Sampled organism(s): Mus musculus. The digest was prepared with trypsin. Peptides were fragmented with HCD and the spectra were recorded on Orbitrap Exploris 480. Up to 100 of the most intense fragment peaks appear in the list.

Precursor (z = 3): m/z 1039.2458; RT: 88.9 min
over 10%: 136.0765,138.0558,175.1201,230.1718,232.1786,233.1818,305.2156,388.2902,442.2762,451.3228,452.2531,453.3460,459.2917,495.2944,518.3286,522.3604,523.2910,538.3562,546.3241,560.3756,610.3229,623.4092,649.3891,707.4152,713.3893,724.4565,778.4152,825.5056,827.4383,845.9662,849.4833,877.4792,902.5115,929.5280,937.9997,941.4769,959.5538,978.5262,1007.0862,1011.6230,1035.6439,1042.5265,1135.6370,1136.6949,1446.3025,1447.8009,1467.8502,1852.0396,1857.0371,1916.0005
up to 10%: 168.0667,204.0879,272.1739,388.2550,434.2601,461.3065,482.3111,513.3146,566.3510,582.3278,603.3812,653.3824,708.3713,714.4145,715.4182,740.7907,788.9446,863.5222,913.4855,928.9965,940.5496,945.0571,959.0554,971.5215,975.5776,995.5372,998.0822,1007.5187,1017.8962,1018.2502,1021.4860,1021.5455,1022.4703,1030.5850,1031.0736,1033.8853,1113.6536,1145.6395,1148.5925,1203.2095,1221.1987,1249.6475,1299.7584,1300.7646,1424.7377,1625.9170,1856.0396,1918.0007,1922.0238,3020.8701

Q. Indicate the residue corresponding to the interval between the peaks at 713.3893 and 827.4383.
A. The interval measures 114.0490 and matches asparagine (N), residue mass 114.0429.

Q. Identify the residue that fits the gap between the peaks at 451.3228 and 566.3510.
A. Taking the difference yields 115.0282, in agreement with aspartate (D), residue mass 115.0269.

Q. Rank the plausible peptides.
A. {"[+304.2071]-HAAENPGK[+304.2071]YNILGTNTIM[+15.9949]DK[+304.2071]": "secure"}

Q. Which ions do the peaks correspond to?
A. 451.32: y1 +K[+304.2071]; 566.35: y2 +D; 442.28: b1 +[+304.2071]-H; 513.31: b2 +A; 713.39: b4 +AE; 827.44: b5 +N; 707.42: b8(2+) +PGK[+304.2071]; 788.94: b9(2+) +Y; 845.97: b10(2+) +N; 902.51: b11(2+) +I; 959.06: b12(2+) +L; 1145.64: b16(2+); 649.39: y3-CH4SO; 863.52: y5-CH4SO; 1135.64: y8-CH4SO; 136.08: imm Y; 305.22: whole tag; 959.55: b12(2+) iso1

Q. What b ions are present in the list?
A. b1, b2, b4, b5, b8, b9, b10, b11, b12 and b16.

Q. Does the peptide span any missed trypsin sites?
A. missed=1; after K8.

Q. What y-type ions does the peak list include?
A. y1 and y2.

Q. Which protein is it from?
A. Heterogeneous nuclear ribonucleoprotein U (Hnrnpu, Q8VEK3), residues 493 to 512.